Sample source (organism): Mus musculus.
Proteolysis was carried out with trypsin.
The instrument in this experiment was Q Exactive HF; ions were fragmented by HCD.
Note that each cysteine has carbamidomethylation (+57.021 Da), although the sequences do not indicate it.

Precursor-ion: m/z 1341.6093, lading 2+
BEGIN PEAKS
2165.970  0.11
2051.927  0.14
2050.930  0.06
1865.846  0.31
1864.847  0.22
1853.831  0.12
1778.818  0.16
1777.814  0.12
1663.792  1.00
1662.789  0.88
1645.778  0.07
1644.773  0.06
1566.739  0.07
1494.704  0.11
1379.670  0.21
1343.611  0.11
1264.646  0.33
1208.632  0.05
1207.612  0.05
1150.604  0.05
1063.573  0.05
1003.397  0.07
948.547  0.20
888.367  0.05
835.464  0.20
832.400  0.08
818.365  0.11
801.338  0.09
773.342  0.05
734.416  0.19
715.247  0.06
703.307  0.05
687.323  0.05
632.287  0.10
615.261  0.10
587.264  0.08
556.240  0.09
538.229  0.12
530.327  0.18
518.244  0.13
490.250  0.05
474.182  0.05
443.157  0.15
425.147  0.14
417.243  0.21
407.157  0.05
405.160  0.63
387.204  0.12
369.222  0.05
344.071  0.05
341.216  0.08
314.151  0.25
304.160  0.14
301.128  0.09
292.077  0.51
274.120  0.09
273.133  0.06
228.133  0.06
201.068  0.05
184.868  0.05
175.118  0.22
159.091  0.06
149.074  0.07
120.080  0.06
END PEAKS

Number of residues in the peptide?
Number of residues: 24.

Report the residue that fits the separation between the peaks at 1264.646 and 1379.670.
It works out to 115.024, which fits aspartate (D) (residue mass 115.027).

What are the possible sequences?
MCLLNWSDPADDGGSDITGFIIER
How sure: 0.99

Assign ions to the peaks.
mz,ion
175.12,y1+
304.16,y2+
417.24,y3+
530.33,y4+
734.42,y6+
835.46,y7+
948.55,y8+
1063.57,y9+
1150.60,y10+
1264.65,y12+
1379.67,y13+
1494.70,y14+
1662.79,y16+
1777.81,y17+
1864.85,y18+
2050.93,y19+
292.08,b2+
405.16,b3+
518.24,b4+
632.29,b5+
818.37,b6+
1644.77,y16-H2O+
615.26,b5-NH3+
801.34,b6-NH3+
888.37,b7-NH3+
1003.40,b8-NH3+
490.25,a4+
228.13,internal-LN
273.13,internal-NW-CO
274.12,internal-CL
301.13,internal-NW
341.22,internal-LLN
387.20,internal-CLL
120.08,imm F
159.09,imm W
1645.78,y16-H2O+ iso1
1663.79,y16+ iso1
1778.82,y17+ iso1
1865.85,y18+ iso1
2051.93,y19+ iso1

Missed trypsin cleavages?
No site was missed.